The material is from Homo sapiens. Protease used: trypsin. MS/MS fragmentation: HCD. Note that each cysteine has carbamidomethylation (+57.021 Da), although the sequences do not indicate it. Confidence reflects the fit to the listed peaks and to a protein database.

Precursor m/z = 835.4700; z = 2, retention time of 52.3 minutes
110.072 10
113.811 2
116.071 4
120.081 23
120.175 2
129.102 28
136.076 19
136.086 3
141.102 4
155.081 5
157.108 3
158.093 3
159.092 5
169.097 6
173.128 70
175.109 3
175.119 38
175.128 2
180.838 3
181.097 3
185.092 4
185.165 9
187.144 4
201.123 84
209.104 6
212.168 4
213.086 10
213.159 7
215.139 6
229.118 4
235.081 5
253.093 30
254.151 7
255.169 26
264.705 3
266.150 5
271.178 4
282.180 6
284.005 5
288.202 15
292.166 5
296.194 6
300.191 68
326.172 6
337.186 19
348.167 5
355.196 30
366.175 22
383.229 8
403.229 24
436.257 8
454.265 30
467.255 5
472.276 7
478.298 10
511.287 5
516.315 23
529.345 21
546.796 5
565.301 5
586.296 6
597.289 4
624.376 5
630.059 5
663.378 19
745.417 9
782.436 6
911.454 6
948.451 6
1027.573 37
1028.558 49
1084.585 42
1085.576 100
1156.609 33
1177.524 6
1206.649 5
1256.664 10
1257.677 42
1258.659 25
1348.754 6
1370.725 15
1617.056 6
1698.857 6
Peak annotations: {"175.119": "y1 +R", "288.202": "y2 +L", "529.345": "y4 +QL", "745.417": "y6 +TN(deam)", "1028.558": "y8 +PW", "1085.576": "y9 +G", "1156.609": "y10 +A", "1370.725": "y12 +IT", "201.123": "b2 +SL", "300.191": "b3 +V", "157.108": "y1-H2O", "158.093": "y1-NH3", "271.178": "y2-NH3", "282.180": "b3-H2O", "624.376": "b7-H2O", "173.128": "a2", "155.081": "internal GP", "185.165": "internal LV-CO", "187.144": "internal IT-CO", "213.159": "internal LV", "215.139": "internal IT", "159.092": "immonium W"}
Suggested sequence: SLVITAGPWTN(deam)QLLR
Probability correct: 0.90
Also possible: none
Molecular formula: C76H124N20O22; Calculated monoisotopic mass: 1668.9199 Da; Precursor error: +3.3 ppm; Explained intensity: 45%; Backbone bonds with an ion: 9 of 14; From protein: Peroxisomal sarcosine oxidase (PIPOX, Q9P0Z9); Precursor neutral mass: 1668.925 Da; Order not shown by the fragments: S1-L2, I4-T5, P8-W9, T10-N11, Q12-L13